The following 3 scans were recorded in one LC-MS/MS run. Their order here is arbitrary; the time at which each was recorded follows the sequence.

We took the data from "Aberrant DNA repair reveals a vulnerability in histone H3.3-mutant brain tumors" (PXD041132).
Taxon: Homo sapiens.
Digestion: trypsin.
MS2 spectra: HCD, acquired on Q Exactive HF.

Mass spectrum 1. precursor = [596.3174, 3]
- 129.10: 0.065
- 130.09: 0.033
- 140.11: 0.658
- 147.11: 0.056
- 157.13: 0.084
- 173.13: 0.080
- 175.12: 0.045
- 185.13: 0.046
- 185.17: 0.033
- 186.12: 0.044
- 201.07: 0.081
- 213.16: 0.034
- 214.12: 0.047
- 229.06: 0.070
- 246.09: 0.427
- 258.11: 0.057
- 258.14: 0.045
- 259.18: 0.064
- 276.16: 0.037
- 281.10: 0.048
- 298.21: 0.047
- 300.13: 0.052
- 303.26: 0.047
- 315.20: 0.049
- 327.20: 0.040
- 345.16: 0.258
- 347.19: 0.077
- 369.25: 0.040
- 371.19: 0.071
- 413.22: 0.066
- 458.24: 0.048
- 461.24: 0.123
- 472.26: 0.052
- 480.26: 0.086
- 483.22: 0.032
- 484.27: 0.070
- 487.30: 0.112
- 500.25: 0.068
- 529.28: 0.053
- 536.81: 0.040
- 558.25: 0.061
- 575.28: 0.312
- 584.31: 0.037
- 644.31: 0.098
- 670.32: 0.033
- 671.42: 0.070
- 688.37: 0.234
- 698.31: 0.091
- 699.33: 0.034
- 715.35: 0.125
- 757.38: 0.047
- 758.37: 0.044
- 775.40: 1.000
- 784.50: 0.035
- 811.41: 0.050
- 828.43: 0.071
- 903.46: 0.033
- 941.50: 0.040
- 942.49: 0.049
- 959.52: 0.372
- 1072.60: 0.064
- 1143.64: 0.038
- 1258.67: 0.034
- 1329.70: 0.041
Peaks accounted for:
y1 +K 147.11
y2 +E 276.16
y3 +A 347.19
y4 +N 461.24
y5 +N 575.28
y6 +I 688.37
y7 +S 775.40
y8 +K(prop) 959.52
y8²⁺ 480.26
y9 +L 1072.60
y9²⁺ 536.81
y10 +A 1143.64
y11 +D 1258.67
y12 +A 1329.70
b2 +MN 246.09
b3 +V 345.16
b4 +L 458.24
b5 +A 529.28
b6 +D 644.31
b7 +A 715.35
b8 +L 828.43
y1-H2O 129.10
y1-NH3 130.09
y2-H2O 258.14
y5-NH3 558.25
y7-H2O 757.38
y7-NH3 758.37
y8-H2O 941.50
y8-NH3 942.49
b2-NH3 229.06
b8-NH3 811.41
int. LA-CO 157.13
int. LA 185.13
int. VL-CO 185.17
int. NV-CO 186.12
int. VL 213.16
int. NV 214.12
int. ADA 258.11
int. LK(prop) 298.21
int. NNA 300.13
int. NVL 327.20
int. ALK(prop) 369.25
int. LADA 371.19
Candidate: MNVLADALK(prop)SINNAEK
Chance of being right: 0.90
Elution time: 64.0 minutes

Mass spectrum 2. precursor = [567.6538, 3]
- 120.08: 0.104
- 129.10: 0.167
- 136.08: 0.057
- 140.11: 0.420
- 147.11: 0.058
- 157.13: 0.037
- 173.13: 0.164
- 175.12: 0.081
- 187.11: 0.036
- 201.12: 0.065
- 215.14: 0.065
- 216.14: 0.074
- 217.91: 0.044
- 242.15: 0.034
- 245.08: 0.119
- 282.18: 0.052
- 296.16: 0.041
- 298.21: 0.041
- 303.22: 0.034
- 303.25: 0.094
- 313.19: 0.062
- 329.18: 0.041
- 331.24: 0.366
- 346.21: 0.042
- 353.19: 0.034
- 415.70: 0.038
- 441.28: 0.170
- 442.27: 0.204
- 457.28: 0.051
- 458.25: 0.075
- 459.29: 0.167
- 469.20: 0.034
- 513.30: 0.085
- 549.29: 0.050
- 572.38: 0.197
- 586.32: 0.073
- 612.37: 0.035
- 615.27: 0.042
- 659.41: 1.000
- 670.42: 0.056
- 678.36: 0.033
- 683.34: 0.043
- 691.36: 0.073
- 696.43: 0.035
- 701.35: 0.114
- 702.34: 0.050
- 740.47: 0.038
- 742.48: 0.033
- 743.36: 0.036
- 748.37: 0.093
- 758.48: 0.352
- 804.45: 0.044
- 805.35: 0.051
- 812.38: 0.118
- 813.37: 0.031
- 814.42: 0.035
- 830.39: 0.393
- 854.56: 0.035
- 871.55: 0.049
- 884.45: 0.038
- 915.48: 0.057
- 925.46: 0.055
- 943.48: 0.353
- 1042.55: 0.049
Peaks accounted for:
y1 +K 147.11
y2 +K(prop) 331.24
y3 +Q 459.29
y4 +L 572.38
y5 +S 659.41
y6 +V 758.48
b2 +SK 216.14
b4 +QL 457.28
b5 +E 586.32
b6 +D 701.35
b7 +E 830.39
b7²⁺ 415.70
b8 +L 943.48
b9 +V 1042.55
y1-H2O 129.10
y3-H2O 441.28
y3-NH3 442.27
y6-H2O 740.47
b6-H2O 683.34
b7-H2O 812.38
b7-NH3 813.37
a8 915.48
int. SL-CO 173.13
int. VS 187.11
int. SL 201.12
int. ED 245.08
int. QK(prop) 313.19
int. SLQ 329.18
int. SLQK(prop) 513.30
Candidate: SKQLEDELVSLQK(prop)K
Chance of being right: 0.90
Elution time: 51.7 minutes

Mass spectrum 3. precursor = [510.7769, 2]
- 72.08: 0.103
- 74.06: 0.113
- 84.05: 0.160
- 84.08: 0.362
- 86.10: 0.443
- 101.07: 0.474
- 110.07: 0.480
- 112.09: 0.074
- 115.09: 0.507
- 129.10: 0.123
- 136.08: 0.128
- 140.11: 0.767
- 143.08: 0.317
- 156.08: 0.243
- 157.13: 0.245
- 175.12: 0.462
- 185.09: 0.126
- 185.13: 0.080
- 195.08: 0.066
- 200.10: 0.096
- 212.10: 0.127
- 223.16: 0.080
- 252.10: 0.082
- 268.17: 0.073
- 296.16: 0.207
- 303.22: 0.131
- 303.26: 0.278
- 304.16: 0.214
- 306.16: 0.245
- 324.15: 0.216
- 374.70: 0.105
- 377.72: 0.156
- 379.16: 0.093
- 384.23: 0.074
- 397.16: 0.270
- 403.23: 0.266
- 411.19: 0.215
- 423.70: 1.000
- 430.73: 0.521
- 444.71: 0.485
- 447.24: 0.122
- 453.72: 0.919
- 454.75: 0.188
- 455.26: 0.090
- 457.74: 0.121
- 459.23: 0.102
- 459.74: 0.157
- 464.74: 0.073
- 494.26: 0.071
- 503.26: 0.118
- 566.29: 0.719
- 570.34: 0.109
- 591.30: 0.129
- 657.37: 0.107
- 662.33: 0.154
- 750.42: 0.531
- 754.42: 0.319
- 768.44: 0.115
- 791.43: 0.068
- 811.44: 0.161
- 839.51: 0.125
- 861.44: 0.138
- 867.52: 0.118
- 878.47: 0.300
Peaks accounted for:
y1 +R 175.12
y2 +E 304.16
y3 +V 403.23
y4 +Y 566.29
y5 +K(prop) 750.42
y6 +Q 878.47
b2 +AA 143.08
b4 +QK(prop) 455.26
y6-NH3 861.44
y6-H2O²⁺ 430.73
a2 115.09
imm(V) 72.08
imm(E-H2O) 84.05
imm(Q) 101.07
imm(R-NH3) 112.09
imm(Y) 136.08
Candidate: AAQK(prop)YVER
Chance of being right: 0.90
Elution time: 33.7 minutes